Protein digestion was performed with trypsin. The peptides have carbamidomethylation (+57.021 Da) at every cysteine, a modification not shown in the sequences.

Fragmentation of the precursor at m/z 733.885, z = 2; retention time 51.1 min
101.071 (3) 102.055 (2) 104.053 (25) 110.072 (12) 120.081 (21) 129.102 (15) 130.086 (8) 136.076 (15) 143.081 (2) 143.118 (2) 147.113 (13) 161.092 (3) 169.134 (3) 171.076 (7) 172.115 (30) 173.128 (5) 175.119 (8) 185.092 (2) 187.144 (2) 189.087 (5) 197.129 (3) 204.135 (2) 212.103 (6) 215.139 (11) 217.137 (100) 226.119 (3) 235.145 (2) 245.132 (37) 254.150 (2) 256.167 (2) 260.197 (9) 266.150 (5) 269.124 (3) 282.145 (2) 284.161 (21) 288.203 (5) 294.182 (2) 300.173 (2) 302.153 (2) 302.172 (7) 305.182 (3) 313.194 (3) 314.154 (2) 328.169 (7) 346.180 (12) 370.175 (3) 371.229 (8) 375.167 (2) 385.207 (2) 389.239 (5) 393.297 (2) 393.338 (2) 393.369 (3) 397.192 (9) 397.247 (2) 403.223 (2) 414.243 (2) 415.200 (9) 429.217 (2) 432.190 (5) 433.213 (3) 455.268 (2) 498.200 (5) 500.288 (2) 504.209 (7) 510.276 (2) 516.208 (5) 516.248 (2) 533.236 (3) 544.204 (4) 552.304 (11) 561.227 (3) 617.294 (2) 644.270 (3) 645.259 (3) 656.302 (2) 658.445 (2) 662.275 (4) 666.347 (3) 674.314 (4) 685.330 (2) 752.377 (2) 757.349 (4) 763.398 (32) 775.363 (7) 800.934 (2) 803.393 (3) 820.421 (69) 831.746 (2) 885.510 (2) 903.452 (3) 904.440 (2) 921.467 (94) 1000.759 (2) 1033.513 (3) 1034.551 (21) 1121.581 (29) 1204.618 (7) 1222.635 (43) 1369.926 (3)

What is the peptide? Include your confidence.
- MLTSLTGPNYELK, probability 99%

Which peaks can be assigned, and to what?
* 102.055 = immonium E
* 104.053 = immonium M
* 129.102 = y1-H2O+
* 130.086 = y1-NH3+
* 136.076 = immonium Y
* 147.113 = y1+
* 161.092 = TS-CO internal
* 171.076 = TS-H2O internal
* 187.144 = LT-CO internal
* 189.087 = TS internal
* 197.129 = LT-H2O internal
* 212.103 = PN internal
* 215.139 = LT internal
* 217.137 = a2+
* 245.132 = b2+
* 260.197 = y2+
* 269.124 = GPN internal
* 284.161 = LTS-H2O internal
* 302.172 = LTS internal
* 328.169 = b3-H2O+
* 346.180 = b3+
* 370.175 = TGPN internal
* 371.229 = y3-H2O+
* 375.167 = PNY internal
* 389.239 = y3+
* 415.200 = b4-H2O+
* 432.190 = GPNY internal
* 433.213 = b4+
* 504.209 = PNYE internal
* 552.304 = y4+
* 617.294 = PNYEL internal
* 666.347 = y5+
* 763.398 = y6+
* 803.393 = y7-NH3+
* 820.421 = y7+
* 903.452 = y8-H2O+
* 904.440 = y8-NH3+
* 921.467 = y8+
* 1034.551 = y9+
* 1121.581 = y10+
* 1204.618 = y11-H2O+
* 1222.635 = y11+